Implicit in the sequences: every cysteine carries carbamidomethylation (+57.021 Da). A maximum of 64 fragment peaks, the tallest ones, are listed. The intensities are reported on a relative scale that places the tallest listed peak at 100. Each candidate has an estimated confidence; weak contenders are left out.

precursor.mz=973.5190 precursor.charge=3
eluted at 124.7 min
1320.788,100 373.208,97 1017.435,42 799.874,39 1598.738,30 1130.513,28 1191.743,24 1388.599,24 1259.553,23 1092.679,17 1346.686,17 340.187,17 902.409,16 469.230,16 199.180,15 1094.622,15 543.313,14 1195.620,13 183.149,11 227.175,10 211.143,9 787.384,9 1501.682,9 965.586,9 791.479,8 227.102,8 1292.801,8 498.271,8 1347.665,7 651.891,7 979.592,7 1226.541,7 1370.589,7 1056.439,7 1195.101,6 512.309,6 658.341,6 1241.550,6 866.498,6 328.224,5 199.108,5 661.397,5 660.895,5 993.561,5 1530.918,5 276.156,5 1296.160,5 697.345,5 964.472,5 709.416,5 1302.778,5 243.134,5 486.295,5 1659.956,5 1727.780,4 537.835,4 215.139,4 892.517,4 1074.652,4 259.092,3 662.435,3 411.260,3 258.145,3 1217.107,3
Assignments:
1320.788 b12
373.208 y3
1017.435 y9
799.874 y14++
1598.738 y14
1130.513 y10
1191.743 b11
1388.599 y12
1259.553 y11
1092.679 b10
1346.686 y24++
340.187 int. EPL
902.409 y8
469.230 int. EPLE
199.180 a2
543.313 y5
183.149 int. PL-CO
227.175 b2
211.143 int. PL
787.384 y7
1501.682 y13
227.102 int. EP
651.891 b12-H2O++
979.592 b9
1370.589 y12-H2O
1195.101 y21++
512.309 b5-H2O
658.341 y6
1241.550 y11-H2O
328.224 b3
199.108 int. TP
661.397 b12++ M+1
660.895 b12++
1530.918 b14
276.156 y2
1296.160 y23++
709.416 b13++
1302.778 b12-H2O
243.134 int. LE
486.295 y4
1659.956 b15
1727.780 y15
537.835 b10-H2O++
215.139 int. LT
1074.652 b10-H2O
259.092 int. EQ(deam)
662.435 int. PRPVIV
411.260 b4-H2O
258.145 y2-H2O
1217.107 b22++
Proposed peptide: LLTTTPRPVIVEPLEQ(deam)LDDEDGLPEK (0.99)
Precursor error: +6.2 ppm | Intensity explained: 87% | Species: Homo sapiens | Precursor neutral mass: 2917.535 Da

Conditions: Species sampled: Homo sapiens. Experimental condition: run type: fraction series; material: cell lysate tryptic digest; method: 2D SCX-RP UHPLC-MS/MS, long gradients; fraction: SCX 100 mM salt step. Method used for fragmentation: HCD.